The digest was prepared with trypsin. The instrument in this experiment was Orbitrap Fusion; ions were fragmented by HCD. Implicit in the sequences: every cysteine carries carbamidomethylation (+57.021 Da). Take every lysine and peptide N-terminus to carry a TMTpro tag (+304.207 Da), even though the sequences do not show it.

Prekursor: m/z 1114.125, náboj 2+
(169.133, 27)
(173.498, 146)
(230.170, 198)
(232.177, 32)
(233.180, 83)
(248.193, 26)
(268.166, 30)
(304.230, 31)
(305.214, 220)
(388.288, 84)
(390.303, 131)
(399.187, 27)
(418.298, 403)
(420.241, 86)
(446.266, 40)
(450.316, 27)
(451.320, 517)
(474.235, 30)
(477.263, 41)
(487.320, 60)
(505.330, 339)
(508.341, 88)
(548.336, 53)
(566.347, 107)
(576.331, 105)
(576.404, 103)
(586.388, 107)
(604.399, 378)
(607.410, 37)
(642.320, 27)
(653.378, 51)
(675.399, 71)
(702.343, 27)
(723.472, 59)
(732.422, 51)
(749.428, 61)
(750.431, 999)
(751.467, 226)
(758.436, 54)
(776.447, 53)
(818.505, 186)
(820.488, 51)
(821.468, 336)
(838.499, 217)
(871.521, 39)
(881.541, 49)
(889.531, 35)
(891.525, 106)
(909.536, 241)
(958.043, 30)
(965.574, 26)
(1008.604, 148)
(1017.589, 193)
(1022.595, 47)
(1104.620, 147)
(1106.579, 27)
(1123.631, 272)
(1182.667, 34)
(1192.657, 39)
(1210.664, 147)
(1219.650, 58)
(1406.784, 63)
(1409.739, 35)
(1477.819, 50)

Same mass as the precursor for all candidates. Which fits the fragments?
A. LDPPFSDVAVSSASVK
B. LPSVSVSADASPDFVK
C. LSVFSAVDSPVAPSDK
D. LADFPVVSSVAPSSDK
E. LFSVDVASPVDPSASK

C, that is, LSVFSAVDSPVAPSDK.

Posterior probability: 0.99
Labelled peaks:
y4 750.431
y1 451.320
b1 418.298
b3 604.399
b2 505.330
y5 821.468
b8 1123.631
b6 909.536
b4 751.467
intact tag 305.214
b5 838.499
y7 1017.589
b7 1008.604
b9 1210.664
y8 1104.620
a1 390.303
y2 566.347
b3-H2O 586.388
b6-H2O 891.525
a3 576.404
b11 1406.784
b2-H2O 487.320
a4 723.472
y9 1219.650
y2-H2O 548.336
y3 653.378
y4-H2O 732.422
b5-H2O 820.488
b12 1477.819
a6 881.541
b9-H2O 1192.657
a9 1182.667
int(PVA) 268.166
int(VDSP) 399.187
Probable co-eluting peptide: DGVVTIGCVGFPNVGK, 2+, precursor 1114.12. Ions: b2 477.263, y2 508.341, b3 576.331, y3 607.410, b4 675.399, b5 776.447, y5 818.505, b6 889.531, y6 965.574, y7 1022.595, b8 1106.579, b11 1409.739